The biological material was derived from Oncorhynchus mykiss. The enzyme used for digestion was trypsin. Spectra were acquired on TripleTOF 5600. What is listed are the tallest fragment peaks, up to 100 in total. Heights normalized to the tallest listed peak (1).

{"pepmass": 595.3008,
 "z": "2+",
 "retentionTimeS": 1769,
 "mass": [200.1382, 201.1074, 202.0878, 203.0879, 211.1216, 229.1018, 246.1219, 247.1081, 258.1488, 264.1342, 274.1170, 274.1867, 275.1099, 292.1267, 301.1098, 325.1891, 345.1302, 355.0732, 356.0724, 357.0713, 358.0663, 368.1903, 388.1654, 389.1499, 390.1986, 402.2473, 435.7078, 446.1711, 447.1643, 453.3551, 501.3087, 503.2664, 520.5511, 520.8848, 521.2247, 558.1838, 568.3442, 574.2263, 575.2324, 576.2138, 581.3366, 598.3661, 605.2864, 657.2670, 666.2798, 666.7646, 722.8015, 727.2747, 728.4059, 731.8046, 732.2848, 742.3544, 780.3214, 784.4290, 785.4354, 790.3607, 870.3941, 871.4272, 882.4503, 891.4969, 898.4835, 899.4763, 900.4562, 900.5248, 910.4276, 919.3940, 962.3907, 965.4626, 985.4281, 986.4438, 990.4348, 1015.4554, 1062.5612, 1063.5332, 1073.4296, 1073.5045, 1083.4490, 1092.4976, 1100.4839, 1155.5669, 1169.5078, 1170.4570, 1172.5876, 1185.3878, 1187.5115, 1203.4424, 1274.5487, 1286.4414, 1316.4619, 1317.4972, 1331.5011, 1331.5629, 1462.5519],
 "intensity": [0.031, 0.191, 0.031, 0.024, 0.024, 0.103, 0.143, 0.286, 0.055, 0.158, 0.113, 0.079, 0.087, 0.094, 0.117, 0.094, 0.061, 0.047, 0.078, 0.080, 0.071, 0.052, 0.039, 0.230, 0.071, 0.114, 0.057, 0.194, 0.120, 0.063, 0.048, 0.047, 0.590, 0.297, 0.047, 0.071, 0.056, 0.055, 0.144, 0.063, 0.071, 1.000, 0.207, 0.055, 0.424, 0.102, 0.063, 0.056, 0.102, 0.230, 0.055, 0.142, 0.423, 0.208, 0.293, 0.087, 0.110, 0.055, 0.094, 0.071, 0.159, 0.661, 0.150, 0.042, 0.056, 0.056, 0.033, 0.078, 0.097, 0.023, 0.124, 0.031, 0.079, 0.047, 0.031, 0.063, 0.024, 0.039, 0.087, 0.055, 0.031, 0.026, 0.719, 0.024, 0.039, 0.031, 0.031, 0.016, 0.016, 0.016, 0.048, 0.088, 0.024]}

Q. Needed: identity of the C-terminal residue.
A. Arginine (R)

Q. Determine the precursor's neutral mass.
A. 1188.587 Da [(m/z − 1.00728) × 2].

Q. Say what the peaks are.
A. 274.1867: y2, 402.2473: y3, 501.3087: y4, 598.3661: y5, 784.4290: y7, 898.4835: y8, 292.1267: b2, 581.3366: y5-NH3, 274.1170: b2-H2O, 388.1654: b3-H2O, 389.1499: b3-NH3, 446.1711: b4-NH3, 574.2263: b5-H2O, 264.1342: a2, 325.1891: internal PVQ

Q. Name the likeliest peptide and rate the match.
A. QYNGEPVQVR
Estimated confidence: 0.99
Competing matches: none